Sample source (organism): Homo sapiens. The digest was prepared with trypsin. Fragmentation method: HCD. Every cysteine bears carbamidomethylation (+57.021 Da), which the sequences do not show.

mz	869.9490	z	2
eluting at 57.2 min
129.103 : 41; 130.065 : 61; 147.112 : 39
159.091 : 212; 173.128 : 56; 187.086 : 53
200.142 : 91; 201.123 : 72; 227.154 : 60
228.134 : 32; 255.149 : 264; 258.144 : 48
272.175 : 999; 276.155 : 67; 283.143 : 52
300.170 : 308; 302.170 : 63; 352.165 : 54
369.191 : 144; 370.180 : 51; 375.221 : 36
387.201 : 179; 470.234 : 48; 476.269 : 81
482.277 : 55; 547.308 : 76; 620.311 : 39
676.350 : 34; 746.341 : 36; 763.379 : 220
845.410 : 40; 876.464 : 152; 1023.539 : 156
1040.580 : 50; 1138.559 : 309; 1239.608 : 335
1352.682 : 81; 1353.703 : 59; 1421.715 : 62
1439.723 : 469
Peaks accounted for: y1-H2O = 129.10 | y1 = 147.11 | immonium W = 159.09 | int. IS-CO = 173.13 | int. IS = 201.12 | y2-H2O = 258.14 | a2 = 272.18 | y2 = 276.16 | b2 = 300.17 | int. SLT = 302.17 | b3-H2O = 369.19 | y3 = 375.22 | b3 = 387.20 | y4 = 476.27 | b4-H2O = 482.28 | y5 = 547.31 | y11++ = 620.31 | y6 = 676.35 | y7 = 763.38 | b7-H2O = 845.41 | y8 = 876.46 | y9 = 1023.54 | y10 = 1138.56 | y11 = 1239.61 | y12 = 1352.68 | y13-H2O = 1421.72 | y13 = 1439.72
First choice: WISLTN[Deamidated]FISEATVEK
Match confidence: 0.99
Close rivals: none
Modifications: deamidation on N6; Formula: C80H123N17O26; Intensity explained: 83%; Cleavages seen: 13 of 14; Protein: Protein AAR2 homolog (AAR2, Q9Y312); Position in protein: 133-147; Species: Homo sapiens; Measured neutral mass: 1737.883 Da; Order not fixed by the main ion series: W1-I2